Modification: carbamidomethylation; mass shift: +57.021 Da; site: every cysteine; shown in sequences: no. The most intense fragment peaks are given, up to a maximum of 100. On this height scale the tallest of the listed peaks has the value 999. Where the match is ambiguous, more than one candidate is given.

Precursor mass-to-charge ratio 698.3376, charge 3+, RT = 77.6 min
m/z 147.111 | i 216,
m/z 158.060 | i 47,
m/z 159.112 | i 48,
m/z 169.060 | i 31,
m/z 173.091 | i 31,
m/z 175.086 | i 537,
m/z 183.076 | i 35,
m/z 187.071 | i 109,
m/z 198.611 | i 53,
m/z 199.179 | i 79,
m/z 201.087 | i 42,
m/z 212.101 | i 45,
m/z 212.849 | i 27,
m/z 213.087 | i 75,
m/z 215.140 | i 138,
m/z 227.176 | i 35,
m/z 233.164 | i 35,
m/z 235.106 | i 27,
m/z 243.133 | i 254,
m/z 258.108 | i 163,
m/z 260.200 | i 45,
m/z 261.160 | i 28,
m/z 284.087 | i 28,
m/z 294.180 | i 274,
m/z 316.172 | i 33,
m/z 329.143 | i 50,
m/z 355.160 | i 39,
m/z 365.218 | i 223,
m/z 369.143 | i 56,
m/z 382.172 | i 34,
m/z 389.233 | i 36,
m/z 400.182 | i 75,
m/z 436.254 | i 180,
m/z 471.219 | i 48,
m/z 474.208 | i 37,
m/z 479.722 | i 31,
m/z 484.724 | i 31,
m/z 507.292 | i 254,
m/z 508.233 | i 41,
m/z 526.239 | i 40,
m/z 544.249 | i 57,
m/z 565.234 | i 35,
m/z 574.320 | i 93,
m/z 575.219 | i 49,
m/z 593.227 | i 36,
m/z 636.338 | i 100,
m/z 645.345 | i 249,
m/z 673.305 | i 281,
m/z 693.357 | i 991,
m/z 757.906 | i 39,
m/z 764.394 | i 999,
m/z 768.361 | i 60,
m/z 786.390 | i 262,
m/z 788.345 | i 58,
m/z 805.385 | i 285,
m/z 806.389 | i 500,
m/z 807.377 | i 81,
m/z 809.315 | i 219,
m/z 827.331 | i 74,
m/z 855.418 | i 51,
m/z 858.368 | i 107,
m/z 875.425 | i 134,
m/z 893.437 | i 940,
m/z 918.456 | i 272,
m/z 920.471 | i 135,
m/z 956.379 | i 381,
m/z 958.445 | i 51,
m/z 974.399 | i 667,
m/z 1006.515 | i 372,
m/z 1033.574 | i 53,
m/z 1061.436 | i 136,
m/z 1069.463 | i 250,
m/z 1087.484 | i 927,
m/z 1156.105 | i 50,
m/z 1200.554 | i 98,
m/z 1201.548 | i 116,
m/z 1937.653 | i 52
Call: EGDPGHSFFLLEAGEAAAFK
Match probability: 0.99
Competing matches: n/a
Precursor error: +0.4 ppm; Matched intensity: 71%; Backbone bonds with an ion: 14 of 19; Organism: Sordaria macrospora; Precursor neutral mass: 2091.991 Da
Matched peaks: y1 147.111, y2 294.180, y3 365.218, y4 436.254, y5 507.292, y6 636.338, y7 693.357, y8 764.394, y9 893.437, y10 1006.515, b2 187.071, b6 593.227, b8 827.331, b9 974.399, b10 1087.484, b10^2+ 544.249, b11 1200.554, y9-18 875.425, b2-18 169.060, b3-18 284.087, b6-18 575.219, b8-18 809.315, b9-18 956.379, b10-18 1069.463, a6 565.234, int(EA-28) 173.091, int(EA-18) 183.076, int(LL-28) 199.179, int(EA) 201.087, int(DP) 213.087, int(LE-28) 215.140, int(LL) 227.176, int(FL-28) 233.164, int(SF) 235.106, int(LE) 243.133, int(EAG) 258.108, int(FL) 261.160, int(AGEA) 329.143, int(PGHSF) 526.239, int(PGHSFF) 673.305, b11 13C 1201.548

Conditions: The sample was obtained from Sordaria macrospora. Experimental condition: strain: R19027 (wild type); genotype: wild type; genome: PRJNA391581; material: mycelium; time: 7 days; medium: BMM liquid medium; method: trypsin digestion, pH 8. The peptides result from digestion with trypsin.